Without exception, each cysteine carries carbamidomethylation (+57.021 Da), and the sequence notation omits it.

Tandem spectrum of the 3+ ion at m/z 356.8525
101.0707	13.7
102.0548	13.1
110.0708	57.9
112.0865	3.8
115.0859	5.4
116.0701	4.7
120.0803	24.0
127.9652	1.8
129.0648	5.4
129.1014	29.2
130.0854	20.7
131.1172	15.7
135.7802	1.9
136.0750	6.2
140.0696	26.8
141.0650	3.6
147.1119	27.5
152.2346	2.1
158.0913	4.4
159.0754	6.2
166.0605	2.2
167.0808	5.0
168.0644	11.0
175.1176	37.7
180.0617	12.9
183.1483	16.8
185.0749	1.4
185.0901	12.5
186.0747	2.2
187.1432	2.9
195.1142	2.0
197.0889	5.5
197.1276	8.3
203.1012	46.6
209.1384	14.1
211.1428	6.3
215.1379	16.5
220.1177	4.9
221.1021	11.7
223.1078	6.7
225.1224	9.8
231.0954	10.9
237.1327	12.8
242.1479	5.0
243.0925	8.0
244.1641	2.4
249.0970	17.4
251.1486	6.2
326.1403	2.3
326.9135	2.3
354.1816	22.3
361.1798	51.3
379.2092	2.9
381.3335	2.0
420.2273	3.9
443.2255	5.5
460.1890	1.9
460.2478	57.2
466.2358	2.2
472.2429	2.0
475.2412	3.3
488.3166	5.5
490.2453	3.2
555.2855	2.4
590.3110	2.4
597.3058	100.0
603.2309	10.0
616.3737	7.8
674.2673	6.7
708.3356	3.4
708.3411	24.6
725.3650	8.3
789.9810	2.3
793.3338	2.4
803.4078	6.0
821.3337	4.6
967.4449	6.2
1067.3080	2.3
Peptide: TELQHVGER
Probability: 99%
PTMs: none
Calculated mass: 1067.5360 Da
Error: -0.3 ppm
Labelled peaks:
y5 597.3058
imm(H) 110.0708
y4 460.2478
y3 361.1798
a2 203.1012
y1 175.1176
y6-NH3 708.3411
y6-H2O(2+) 354.1816
int. HV-CO 209.1384
imm(Q) 101.0707
imm(E) 102.0548
int. HV 237.1327
b2 231.0954
y6 725.3650
y4-NH3 443.2255
int. LQ 242.1479
y1-NH3 158.0913
imm(R-NH3) 112.0865
y8-H2O(2+) 475.2412

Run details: Protease: trypsin. MS instrument: Q Exactive. Processing: isotope clusters collapsed and converted to charge 1; other peaks left as measured.